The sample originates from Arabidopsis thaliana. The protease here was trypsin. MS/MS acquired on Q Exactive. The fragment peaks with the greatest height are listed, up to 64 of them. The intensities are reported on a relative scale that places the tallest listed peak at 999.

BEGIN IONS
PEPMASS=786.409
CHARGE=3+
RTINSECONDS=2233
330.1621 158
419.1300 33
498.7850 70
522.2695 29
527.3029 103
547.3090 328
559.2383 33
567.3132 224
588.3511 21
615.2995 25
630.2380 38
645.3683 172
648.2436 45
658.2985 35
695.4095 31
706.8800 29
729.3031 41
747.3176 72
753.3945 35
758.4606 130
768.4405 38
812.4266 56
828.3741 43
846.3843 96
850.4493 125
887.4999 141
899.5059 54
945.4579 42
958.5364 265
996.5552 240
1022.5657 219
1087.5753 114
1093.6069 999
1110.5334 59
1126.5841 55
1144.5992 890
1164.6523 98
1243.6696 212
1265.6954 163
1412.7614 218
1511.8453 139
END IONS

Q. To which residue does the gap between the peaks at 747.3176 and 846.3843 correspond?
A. Gap of 99.0667 observed, consistent with residue mass 99.0684 for valine (V).

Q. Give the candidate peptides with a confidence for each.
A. TSDDTGAVVVFTAPPGFKPPEPK
Confidence: almost certain

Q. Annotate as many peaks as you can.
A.
ion	m/z
y5	567.3132
y6	695.4095
y8	899.5059
y9	996.5552
y9(2+)	498.7850
y10	1093.6069
y10(2+)	547.3090
y11	1164.6523
y12	1265.6954
y13	1412.7614
y13(2+)	706.8800
y14	1511.8453
b7	648.2436
b8	747.3176
b9	846.3843
b10	945.4579
b7-H2O	630.2380
b8-H2O	729.3031
b9-H2O	828.3741
internal PPGFK	527.3029

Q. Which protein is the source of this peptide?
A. GST N-terminal domain-containing protein (Q8LAP7), residues 51 to 73; the same sequence is also encoded elsewhere (other genes: 3).

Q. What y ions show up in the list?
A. y5, y6, y8, y9, y10, y11, y12, y13 and y14.